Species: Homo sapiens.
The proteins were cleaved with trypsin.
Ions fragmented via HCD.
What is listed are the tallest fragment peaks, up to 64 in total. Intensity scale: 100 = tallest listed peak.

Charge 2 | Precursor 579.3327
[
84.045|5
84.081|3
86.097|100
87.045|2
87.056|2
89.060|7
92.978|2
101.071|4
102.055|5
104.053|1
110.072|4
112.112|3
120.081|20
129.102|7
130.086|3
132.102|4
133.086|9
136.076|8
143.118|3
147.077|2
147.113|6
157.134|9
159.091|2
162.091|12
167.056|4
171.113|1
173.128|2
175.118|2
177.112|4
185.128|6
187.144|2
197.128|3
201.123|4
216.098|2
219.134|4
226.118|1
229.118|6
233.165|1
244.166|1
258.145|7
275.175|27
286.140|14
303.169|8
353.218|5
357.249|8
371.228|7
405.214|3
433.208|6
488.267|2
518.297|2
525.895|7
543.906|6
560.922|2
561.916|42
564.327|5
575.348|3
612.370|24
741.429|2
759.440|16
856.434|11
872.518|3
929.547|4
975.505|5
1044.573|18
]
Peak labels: y1 = 147.113; y3 = 357.249; y6 = 612.370; y7 = 759.440; y8 = 872.518; y9 = 929.547; y10 = 1044.573; b2 = 229.118; b3 = 286.140; y1-H2O = 129.102; y1-NH3 = 130.086; y7-H2O = 741.429; a2 = 201.123; a3 = 258.145; int GI-CO = 143.118; int GI = 171.113; int N[+0.9840]GIF = 433.208; imm(K-NH3) = 84.081; imm(L/I) = 86.097; imm(F) = 120.081
Interpretation: IN[+0.9840]GIFPGTPLK
P(correct): 0.99
Mods: deamidation on N2
Formula: C55H88N12O15
Monoisotopic mass: 1156.6492 Da
Precursor error: +1.4 ppm
Share of listed intensity explained: 51%
Bond coverage: 7 of 10
From protein: Proline and serine-rich protein 1 (PROSER1, Q86XN7)
Position in protein: 155-165
Species: Homo sapiens
Order not shown by the fragments: P6-T8, P9-L10